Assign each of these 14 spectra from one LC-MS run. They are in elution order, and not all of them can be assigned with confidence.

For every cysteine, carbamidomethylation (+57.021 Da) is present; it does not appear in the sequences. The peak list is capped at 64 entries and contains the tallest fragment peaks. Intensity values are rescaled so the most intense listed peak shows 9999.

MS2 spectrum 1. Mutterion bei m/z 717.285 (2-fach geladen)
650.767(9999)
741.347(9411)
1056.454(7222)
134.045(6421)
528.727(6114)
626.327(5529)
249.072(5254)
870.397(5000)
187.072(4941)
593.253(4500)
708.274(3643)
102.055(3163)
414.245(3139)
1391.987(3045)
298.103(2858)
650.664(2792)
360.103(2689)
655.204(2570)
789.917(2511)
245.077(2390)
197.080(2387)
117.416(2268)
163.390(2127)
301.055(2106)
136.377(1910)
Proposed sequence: KREPDDEGEEDD
Confidence: confident
Lower-ranked matches: nothing close
Identified fragments: E immonium = 102.055, y1 = 134.045, EG internal = 187.072, DE internal = 245.077, y2 = 249.072, y3-H2O = 360.103, b3 = 414.245, b9(2+) = 528.727, b10(2+) = 593.253, b5 = 626.327, b11(2+) = 650.767, precursor-H2O(2+) = 708.274, b6 = 741.347, b7 = 870.397, b9 = 1056.454

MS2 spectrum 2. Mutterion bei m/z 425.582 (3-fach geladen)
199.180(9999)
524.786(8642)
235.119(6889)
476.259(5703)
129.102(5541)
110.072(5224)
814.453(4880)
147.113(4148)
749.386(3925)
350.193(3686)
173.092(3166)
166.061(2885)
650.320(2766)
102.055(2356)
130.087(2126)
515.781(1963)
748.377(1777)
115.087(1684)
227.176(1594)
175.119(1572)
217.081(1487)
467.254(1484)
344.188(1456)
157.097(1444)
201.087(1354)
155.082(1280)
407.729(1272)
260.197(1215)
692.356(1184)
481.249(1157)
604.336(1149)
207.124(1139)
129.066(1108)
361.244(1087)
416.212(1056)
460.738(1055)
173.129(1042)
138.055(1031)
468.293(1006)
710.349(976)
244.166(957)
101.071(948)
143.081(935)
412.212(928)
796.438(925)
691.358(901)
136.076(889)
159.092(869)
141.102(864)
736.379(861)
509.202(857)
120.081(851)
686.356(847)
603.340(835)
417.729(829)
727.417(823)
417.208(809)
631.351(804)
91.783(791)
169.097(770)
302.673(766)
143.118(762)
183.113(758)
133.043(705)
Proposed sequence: LIPHSSSHRIK
Confidence: confident
Lower-ranked matches: nothing close
Identified fragments: H immonium = 110.072, y1-H2O = 129.102, y1-NH3 = 130.087, y1 = 147.113, a2 = 199.180, PH-CO internal = 207.124, b2 = 227.176, PH internal = 235.119, y2 = 260.197, y9(3+) = 350.193, y7(2+) = 407.729, y8-H2O(2+) = 467.254, y8(2+) = 476.259, y9-H2O(2+) = 515.781, y9(2+) = 524.786, y6 = 727.417, y7-H2O = 796.438, y7 = 814.453

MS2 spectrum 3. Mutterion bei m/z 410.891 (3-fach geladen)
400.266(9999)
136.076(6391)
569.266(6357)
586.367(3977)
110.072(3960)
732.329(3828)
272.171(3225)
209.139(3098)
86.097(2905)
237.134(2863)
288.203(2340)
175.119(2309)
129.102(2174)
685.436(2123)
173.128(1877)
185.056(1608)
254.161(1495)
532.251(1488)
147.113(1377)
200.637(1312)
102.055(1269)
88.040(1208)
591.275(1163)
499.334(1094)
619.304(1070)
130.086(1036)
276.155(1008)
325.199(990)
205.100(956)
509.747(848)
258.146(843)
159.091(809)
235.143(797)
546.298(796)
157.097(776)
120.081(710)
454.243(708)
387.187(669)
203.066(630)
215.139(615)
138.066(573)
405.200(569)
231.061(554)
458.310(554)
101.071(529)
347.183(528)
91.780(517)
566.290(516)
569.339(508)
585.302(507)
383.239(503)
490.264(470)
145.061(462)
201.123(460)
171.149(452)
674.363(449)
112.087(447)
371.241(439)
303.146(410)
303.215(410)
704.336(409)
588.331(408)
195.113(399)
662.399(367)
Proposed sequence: RPAEDYVPRK
Confidence: confident
Lower-ranked matches: nothing close
Identified fragments: D immonium = 88.040, E immonium = 102.055, R-NH3 immonium = 112.087, y1-H2O = 129.102, y1-NH3 = 130.086, Y immonium = 136.076, y1 = 147.113, y3(2+) = 200.637, b2-NH3 = 237.134, b2 = 254.161, y2 = 303.215, b3 = 325.199, y3-NH3 = 383.239, y3 = 400.266, b4 = 454.243, y4 = 499.334, b5 = 569.266, y5 = 662.399, a6 = 704.336, b6 = 732.329

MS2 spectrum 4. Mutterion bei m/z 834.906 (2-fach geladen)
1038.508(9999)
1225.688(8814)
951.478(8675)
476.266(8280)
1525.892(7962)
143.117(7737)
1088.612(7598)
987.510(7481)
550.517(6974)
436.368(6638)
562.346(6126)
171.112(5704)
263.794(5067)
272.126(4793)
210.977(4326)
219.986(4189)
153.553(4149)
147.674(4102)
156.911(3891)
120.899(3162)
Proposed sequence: GLSTTGNSSLNSTSNTK
Confidence: tentative
Lower-ranked matches: nothing close
Identified fragments: a2 = 143.117, b2 = 171.112, y9 = 951.478, y10 = 1038.508

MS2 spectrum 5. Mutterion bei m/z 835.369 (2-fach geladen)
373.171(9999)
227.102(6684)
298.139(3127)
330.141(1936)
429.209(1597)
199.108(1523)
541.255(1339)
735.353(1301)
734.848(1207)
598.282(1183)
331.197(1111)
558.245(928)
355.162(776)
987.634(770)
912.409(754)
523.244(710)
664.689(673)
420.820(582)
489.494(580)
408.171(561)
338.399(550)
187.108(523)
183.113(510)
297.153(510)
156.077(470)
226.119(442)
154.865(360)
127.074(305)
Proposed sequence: SNQVEAEGADAGPAPEAG
Confidence: fairly confident
Lower-ranked matches: nothing close
Identified fragments: PE-CO internal = 199.108, AGP internal = 226.119, PE internal = 227.102, AGPA internal = 297.153, APE internal = 298.139, b3 = 330.141, y4-H2O = 355.162, y4 = 373.171, b4 = 429.209, y6 = 541.255, b5 = 558.245, y7 = 598.282, y11 = 912.409

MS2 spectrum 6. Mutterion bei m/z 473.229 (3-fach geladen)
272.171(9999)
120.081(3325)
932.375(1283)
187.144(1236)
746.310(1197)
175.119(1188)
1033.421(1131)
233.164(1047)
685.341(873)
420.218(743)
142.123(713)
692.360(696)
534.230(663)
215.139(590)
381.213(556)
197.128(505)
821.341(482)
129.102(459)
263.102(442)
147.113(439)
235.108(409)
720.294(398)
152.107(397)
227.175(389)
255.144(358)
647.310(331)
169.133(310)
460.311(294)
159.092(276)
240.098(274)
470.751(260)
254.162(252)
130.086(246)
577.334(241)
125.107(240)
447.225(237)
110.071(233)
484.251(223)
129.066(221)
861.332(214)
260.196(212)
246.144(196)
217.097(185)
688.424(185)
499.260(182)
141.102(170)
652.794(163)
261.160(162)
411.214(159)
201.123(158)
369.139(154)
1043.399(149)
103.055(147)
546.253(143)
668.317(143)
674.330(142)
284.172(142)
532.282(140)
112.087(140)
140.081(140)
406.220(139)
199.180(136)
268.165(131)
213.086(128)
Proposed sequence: LTADFRDDPDPR
Confidence: fairly confident
Lower-ranked matches: nothing close
Identified fragments: R-NH3 immonium = 112.087, F immonium = 120.081, y1 = 175.119, a2 = 187.144, b2-H2O = 197.128, DP internal = 213.086, b2 = 215.139, DF-CO internal = 235.108, y2-H2O = 254.162, y2-NH3 = 255.144, DF internal = 263.102, b3-H2O = 268.165, y2 = 272.171, y4 = 484.251, DFRD internal = 534.230, y11(2+) = 652.794

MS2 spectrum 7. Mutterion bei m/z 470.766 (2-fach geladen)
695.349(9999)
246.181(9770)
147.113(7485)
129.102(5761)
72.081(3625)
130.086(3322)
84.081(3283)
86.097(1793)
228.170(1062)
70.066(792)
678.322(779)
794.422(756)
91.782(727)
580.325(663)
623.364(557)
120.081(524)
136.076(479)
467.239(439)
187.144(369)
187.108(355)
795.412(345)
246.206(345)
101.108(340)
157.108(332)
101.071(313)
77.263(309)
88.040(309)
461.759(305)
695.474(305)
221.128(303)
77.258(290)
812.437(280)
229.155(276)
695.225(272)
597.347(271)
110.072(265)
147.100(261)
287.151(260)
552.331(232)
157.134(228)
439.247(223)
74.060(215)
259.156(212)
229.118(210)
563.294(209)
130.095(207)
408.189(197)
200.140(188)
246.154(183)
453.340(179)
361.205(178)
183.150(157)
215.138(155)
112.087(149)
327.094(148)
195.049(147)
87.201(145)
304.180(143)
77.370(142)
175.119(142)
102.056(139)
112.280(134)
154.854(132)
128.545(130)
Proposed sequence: RFYLDVK
Confidence: confident
Lower-ranked matches: nothing close
Identified fragments: V immonium = 72.081, K-NH3 immonium = 84.081, L/I immonium = 86.097, D immonium = 88.040, K immonium = 101.108, R-NH3 immonium = 112.087, F immonium = 120.081, y1-H2O = 129.102, y1-NH3 = 130.086, Y immonium = 136.076, y1 = 147.113, y2-H2O = 228.170, LD internal = 229.118, y2-NH3 = 229.155, y2 = 246.181, b2-NH3 = 287.151, b2 = 304.180, y3 = 361.205, a3 = 439.247, precursor-H2O(2+) = 461.759, b3 = 467.239, a4 = 552.331, b4-NH3 = 563.294, b4 = 580.325, b5-NH3 = 678.322, b5 = 695.349, b6 = 794.422

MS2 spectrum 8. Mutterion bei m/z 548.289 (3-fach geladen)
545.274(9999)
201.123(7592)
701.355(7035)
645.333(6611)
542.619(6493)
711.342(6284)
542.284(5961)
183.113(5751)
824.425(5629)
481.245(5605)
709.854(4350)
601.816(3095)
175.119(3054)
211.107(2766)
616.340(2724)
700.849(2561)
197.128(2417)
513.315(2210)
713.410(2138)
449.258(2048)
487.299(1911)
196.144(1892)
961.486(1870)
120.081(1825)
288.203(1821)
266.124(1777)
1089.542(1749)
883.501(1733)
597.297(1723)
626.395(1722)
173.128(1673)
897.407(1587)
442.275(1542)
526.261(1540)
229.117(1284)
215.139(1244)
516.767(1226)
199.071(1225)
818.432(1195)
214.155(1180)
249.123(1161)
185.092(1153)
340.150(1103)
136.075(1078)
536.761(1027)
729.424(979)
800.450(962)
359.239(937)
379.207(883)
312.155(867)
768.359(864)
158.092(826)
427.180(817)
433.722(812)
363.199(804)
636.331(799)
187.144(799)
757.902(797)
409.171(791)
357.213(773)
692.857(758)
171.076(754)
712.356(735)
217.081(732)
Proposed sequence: QLSGRDQELEQALR
Confidence: confident
Lower-ranked matches: nothing close
Identified fragments: y1-NH3 = 158.092, y1 = 175.119, a2 = 214.155, y2 = 288.203, b3-NH3 = 312.155, y3 = 359.239, y4 = 487.299, precursor-H2O(3+) = 542.284, precursor-H2O(3+) iso1 = 542.619, y5 = 616.340, y12(2+) = 701.355, y6 = 729.424, y13(2+) = 757.902, b7-NH3 = 768.359, b8-NH3 = 897.407

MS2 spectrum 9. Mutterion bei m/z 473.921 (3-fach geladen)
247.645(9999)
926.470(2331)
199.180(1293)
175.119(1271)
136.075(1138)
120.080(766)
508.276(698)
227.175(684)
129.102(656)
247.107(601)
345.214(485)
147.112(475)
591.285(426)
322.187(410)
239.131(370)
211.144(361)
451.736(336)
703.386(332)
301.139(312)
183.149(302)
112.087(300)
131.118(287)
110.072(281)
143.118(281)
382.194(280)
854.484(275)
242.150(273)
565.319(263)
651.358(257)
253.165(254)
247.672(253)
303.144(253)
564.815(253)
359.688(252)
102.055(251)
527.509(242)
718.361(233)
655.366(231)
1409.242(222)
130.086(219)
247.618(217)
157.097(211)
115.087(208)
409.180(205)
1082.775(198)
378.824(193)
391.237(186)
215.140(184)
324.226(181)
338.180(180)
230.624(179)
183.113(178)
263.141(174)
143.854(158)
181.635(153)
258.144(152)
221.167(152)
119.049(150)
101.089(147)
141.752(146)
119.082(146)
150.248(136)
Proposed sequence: (pyro)-QYLLRPGDYRR
Confidence: tentative
Lower-ranked matches: nothing close
Identified fragments: R-NH3 immonium = 112.087, Y immonium = 136.075, y1 = 175.119, LL-CO internal = 199.180, LL internal = 227.175, y3-NH3(2+) = 239.131, a2 = 247.107, y3(2+) = 247.645, y6(2+) = 382.194, y7-NH3(2+) = 451.736, y8-NH3(2+) = 508.276, y9-NH3(2+) = 564.815, y9-NH3(2+) iso1 = 565.319, b8 = 926.470

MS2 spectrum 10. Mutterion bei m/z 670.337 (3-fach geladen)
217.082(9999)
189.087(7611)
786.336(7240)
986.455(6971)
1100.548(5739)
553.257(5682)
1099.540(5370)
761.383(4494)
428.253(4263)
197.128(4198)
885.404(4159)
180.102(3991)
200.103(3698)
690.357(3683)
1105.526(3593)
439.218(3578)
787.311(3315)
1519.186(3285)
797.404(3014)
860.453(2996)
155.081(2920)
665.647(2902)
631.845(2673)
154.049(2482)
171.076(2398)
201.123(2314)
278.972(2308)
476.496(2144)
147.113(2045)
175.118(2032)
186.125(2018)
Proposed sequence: SEAQGPVQILTVGQSDHDK
Confidence: fairly confident
Lower-ranked matches: nothing close
Identified fragments: y1 = 147.113, GP internal = 155.081, a2 = 189.087, PV internal = 197.128, y3(2+) = 200.103, TV internal = 201.123, b2 = 217.082, y7 = 786.336, y8 = 885.404, y9 = 986.455, y10 = 1099.540, y10 iso1 = 1100.548

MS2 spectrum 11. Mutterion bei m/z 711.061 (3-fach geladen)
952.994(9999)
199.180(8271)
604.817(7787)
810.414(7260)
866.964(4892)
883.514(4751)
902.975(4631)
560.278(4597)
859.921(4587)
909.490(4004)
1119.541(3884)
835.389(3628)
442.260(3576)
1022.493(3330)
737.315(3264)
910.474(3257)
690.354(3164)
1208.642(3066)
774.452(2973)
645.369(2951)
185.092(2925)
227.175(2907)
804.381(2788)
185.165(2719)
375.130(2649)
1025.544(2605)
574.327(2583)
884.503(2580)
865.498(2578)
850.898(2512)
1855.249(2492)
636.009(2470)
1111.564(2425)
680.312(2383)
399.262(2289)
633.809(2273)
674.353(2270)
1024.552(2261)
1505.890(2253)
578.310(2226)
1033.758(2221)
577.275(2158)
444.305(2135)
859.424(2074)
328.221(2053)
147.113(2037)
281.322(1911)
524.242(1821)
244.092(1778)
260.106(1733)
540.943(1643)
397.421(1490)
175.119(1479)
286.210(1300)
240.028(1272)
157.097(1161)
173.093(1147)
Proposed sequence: LITAIGDVVNHDPAVGDRLR
Confidence: fairly confident
Lower-ranked matches: nothing close
Identified fragments: y1 = 175.119, a2 = 199.180, b2 = 227.175, b3 = 328.221, b4 = 399.262, y8(2+) = 442.260, y3 = 444.305, y15(2+) = 810.414, y8-H2O = 865.498, y16(2+) = 866.964, y8 = 883.514, y18(2+) = 952.994

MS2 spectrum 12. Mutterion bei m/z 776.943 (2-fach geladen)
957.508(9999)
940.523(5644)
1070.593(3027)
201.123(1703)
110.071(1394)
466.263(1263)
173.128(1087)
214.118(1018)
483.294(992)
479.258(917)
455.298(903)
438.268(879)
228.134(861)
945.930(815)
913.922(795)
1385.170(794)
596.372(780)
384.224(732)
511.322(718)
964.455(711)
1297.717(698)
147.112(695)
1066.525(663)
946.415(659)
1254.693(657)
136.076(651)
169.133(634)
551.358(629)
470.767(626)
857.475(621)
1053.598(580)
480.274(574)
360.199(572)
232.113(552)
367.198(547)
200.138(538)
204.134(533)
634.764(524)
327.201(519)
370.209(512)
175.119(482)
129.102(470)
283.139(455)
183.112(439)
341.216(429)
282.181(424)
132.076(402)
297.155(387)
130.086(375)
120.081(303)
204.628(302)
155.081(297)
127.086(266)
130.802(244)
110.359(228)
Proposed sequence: GVVNILPGSGSLVGQR
Confidence: fairly confident
Lower-ranked matches: nothing close
Identified fragments: a2 = 129.102, y1 = 175.119, VNI internal = 327.201, NIL internal = 341.216, y3 = 360.199, b4 = 370.209, NILP internal = 438.268, a5 = 455.298, b5-NH3 = 466.263, y10(2+) = 479.258, b5 = 483.294, b6 = 596.372, y10 = 957.508, y11 = 1070.593, y13 = 1297.717

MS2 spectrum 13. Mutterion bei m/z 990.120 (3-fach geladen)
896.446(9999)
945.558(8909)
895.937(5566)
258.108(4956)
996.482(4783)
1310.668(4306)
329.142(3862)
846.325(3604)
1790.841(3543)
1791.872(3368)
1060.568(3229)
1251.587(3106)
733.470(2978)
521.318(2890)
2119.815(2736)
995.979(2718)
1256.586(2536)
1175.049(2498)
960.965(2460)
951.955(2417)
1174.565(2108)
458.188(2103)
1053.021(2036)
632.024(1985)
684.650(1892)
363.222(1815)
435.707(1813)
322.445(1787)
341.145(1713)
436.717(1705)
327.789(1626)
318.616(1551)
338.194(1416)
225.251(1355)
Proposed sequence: DAAAEYDELAEPQDFQDDPDIVAFRK
Confidence: fairly confident
Lower-ranked matches: nothing close
Identified fragments: b3 = 258.108, b4 = 329.142, PQD internal = 341.145, b5 = 458.188, y4 = 521.318, y6 = 733.470, y15(2+) = 895.937, y15(2+) iso1 = 896.446, y8 = 945.558, y16-NH3(2+) = 951.955, y17(2+) = 995.979, y17(2+) iso1 = 996.482, y9 = 1060.568, y20(2+) = 1174.565

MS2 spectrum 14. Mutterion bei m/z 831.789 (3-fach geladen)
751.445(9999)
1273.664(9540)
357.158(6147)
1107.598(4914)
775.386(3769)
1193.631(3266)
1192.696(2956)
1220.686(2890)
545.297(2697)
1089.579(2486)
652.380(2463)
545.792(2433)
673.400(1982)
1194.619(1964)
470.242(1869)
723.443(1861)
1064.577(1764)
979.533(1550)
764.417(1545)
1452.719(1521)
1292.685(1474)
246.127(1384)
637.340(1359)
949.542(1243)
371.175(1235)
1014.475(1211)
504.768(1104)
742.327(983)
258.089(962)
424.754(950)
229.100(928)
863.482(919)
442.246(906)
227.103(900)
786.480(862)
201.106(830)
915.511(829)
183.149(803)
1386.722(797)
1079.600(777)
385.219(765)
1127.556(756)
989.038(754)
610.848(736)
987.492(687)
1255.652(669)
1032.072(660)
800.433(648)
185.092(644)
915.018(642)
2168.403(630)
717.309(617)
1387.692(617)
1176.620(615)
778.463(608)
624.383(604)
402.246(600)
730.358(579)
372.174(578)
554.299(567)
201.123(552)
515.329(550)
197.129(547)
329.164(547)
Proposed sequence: DRIPGIVPMQIPSPEVFEDLIK
Confidence: confident
Lower-ranked matches: nothing close
Identified fragments: PS internal = 185.092, VP internal = 197.129, PM-CO internal = 201.106, PE internal = 227.103, PM internal = 229.100, PMQ internal = 357.158, b3 = 385.219, b8(2+) = 424.754, PMQI internal = 470.242, y9(2+) = 545.297, b10-NH3(2+) = 545.792, b10(2+) = 554.299, b11(2+) = 610.848, a6 = 624.383, y11(2+) = 637.340, b6 = 652.380, PEVFED internal = 717.309, b7 = 751.445, y6 = 764.417, y7 = 863.482, b9 = 979.533, a10 = 1079.600, y9 = 1089.579, b10 = 1107.598, y10 = 1176.620, b11 = 1220.686, y11-H2O = 1255.652, y11 = 1273.664

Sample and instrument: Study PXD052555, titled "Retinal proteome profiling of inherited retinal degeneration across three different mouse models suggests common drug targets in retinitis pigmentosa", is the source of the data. organism=Mus musculus. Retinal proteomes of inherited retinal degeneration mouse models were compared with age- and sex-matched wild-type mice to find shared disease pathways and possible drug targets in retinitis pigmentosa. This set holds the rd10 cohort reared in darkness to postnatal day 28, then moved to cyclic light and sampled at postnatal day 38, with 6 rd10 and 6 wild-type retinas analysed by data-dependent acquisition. Sample details: material: retina; genotype: wild type; health: healthy; time: postnatal day 38; setting: dark rearing to postnatal day 28, then cyclic light rearing for 9 days; sex: male. enzyme=trypsin. Instrument: Q Exactive; fragmentation: HCD.